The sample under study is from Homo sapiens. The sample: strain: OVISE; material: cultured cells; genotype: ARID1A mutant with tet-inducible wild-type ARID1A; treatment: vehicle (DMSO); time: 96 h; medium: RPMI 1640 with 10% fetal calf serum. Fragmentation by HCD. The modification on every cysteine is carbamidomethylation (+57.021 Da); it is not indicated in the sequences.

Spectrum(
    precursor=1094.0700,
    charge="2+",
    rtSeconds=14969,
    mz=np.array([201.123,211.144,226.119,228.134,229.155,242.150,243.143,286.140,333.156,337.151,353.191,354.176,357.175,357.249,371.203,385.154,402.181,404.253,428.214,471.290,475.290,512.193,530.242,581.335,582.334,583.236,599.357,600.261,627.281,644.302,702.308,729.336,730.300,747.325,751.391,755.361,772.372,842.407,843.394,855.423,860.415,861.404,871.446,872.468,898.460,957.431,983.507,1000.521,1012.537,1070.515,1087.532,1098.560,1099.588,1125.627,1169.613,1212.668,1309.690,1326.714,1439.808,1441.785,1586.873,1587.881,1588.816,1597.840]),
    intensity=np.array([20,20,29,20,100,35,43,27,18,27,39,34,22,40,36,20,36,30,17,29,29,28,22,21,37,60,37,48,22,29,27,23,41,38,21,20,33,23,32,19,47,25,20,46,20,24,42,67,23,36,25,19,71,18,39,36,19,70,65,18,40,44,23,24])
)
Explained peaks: 211.144: y2-H2O; 228.134: int LN; 229.155: y2; 242.150: int IQ; 243.143: int NK; 286.140: b3; 333.156: int NAF; 357.175: int LEN; 357.249: y3; 371.203: int QNK; 402.181: int QCI; 428.214: int LENA; 471.290: y4; 512.193: b5-NH3; 582.334: y5-NH3; 583.236: b6-NH3; 599.357: y5; 600.261: b6; 730.300: b7-NH3; 747.325: b7; 842.407: b8-H2O; 843.394: b8-NH3; 855.423: y7-NH3; 860.415: b8; 872.468: y7; 957.431: b9-NH3; 983.507: y8-NH3; 1000.521: y8; 1070.515: b10-NH3; 1087.532: b10; 1099.588: y9; 1212.668: y10; 1309.690: y11-NH3; 1326.714: y11; 1439.808: y12; 1586.873: y13; 1587.881: y13 isotope
Plausible peptides: {"GDLENAFLNLVQCIQNKPL with an M+1 precursor": "90%"}
Elemental formula: C96H156N26O30S; Calculated monoisotopic mass: 2185.1201 Da; Explained intensity: 68%; Taxon: Homo sapiens